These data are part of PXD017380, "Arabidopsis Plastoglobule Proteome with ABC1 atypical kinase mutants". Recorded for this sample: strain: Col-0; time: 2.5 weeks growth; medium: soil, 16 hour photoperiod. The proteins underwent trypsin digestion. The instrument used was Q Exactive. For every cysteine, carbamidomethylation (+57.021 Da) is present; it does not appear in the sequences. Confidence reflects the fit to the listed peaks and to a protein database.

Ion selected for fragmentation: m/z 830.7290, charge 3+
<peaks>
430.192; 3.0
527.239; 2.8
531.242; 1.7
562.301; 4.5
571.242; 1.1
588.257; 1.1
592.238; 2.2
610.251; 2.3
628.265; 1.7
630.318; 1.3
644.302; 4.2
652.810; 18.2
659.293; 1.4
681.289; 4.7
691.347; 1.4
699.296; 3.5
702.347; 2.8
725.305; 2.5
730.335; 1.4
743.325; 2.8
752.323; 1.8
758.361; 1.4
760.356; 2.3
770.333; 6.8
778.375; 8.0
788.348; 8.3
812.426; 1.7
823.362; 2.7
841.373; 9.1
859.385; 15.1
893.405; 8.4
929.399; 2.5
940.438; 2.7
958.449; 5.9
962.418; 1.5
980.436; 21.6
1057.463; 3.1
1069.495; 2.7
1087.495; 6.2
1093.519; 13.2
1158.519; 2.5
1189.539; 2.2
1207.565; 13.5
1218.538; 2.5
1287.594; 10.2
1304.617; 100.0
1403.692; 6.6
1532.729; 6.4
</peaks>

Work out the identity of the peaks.
562.301 (y4); 691.347 (y5 +E); 778.375 (y6 +S); 893.405 (y7 +D); 980.436 (y8 +S); 1093.519 (y9 +L); 1207.565 (y10 +N); 1304.617 (y11 +P); 652.810 (y11++); 1403.692 (y12 +V); 702.347 (y12++); 1532.729 (y13 +E); 788.348 (b8); 859.385 (b9 +A); 958.449 (b10 +V); 1087.495 (b11 +E); 962.418 (y8-H2O); 1287.594 (y11-NH3); 644.302 (y11-NH3++); 758.361 (y13-NH3++); 628.265 (b6-H2O); 699.296 (b7-H2O); 770.333 (b8-H2O); 841.373 (b9-H2O); 940.438 (b10-H2O); 760.356 (a8); 430.192 (internal NLSD)

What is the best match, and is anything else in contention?
* EAQDTTAAAVEVPNLSDSEWQTK - high

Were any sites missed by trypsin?
Missed sites: 0.

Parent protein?
Thioredoxin M4, chloroplastic (At3g15360, Q9SEU6), residues 77 to 99 (not unique: other genes encoding it, 1).